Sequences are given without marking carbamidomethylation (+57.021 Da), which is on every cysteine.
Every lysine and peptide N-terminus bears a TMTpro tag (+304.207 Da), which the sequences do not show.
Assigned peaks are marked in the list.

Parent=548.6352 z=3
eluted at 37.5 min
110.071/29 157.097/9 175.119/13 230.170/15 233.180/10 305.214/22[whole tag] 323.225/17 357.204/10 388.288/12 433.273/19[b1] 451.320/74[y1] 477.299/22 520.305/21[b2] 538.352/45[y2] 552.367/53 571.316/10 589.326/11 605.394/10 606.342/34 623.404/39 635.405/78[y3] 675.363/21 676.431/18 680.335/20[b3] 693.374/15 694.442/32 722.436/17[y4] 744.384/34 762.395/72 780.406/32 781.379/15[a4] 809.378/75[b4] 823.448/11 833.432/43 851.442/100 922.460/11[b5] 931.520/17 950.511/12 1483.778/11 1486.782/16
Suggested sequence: QSCELSPSK - very strong
Chemical formula: C57[13C]14H120N14[15N]4O23S
Theoretical neutral mass: 1642.8846 Da
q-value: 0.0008
Protein's organism: Rattus norvegicus
Order not shown by the fragments: none

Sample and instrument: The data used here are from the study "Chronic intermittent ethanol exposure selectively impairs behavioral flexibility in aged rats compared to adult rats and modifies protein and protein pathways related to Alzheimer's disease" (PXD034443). The biological source of the sample is Rattus norvegicus. Recorded for this sample: material: hippocampus; time: aged (70 weeks old at start); tmt mix: ethanol gavage and water gavage rats; fraction: 23. For digestion, trypsin was used. MS used: Q Exactive HF.